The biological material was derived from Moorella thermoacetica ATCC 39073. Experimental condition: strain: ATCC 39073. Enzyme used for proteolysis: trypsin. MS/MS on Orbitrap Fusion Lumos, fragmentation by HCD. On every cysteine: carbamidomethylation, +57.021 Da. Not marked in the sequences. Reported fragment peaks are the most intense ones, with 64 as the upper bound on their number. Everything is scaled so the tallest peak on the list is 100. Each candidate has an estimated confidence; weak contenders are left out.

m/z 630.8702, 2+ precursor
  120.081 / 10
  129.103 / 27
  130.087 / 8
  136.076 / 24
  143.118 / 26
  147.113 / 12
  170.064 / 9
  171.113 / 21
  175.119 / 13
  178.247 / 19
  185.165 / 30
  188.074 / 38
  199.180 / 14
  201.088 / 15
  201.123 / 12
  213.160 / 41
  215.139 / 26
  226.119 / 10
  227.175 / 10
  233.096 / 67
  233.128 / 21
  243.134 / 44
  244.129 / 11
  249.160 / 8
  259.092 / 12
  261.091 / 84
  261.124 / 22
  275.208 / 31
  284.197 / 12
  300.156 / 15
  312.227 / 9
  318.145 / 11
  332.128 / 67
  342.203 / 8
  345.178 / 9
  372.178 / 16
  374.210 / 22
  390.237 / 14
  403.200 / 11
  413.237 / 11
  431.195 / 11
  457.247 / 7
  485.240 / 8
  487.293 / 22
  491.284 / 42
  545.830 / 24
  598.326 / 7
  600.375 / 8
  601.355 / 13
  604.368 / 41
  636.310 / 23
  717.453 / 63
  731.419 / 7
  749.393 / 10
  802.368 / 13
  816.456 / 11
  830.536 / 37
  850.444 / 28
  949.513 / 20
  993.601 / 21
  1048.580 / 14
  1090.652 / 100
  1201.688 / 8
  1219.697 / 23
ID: VLVVTIGAFGER
ID confidence: 90%
Also possible: none in contention
Mods: none | Chemical formula: C58H97N15O16 | Precursor error: +1.6 ppm | Explained intensity: 14% | Backbone bonds with an ion: 6 of 11 | Stretches of unproven order: V1-L2, G7-E11
Annotated peaks:
  213.160 b2
  185.165 a2
  850.444 y8
  636.310 y6
  949.513 y9
  1048.580 y10
  175.119 y1
  120.081 Imm-F
  749.393 y7
  312.227 b3
Probably co-isolated: MEAVLEEPYILITDKK (3+, m/z 631.34): y1 147.113, b2 261.091, y2 275.208, b3 332.128, y3 390.237, b4 431.195, y4 491.284, y5 604.368, y6 717.453, b7 802.368, y7 830.536, y8 993.601, y9 1090.652, y10 1219.697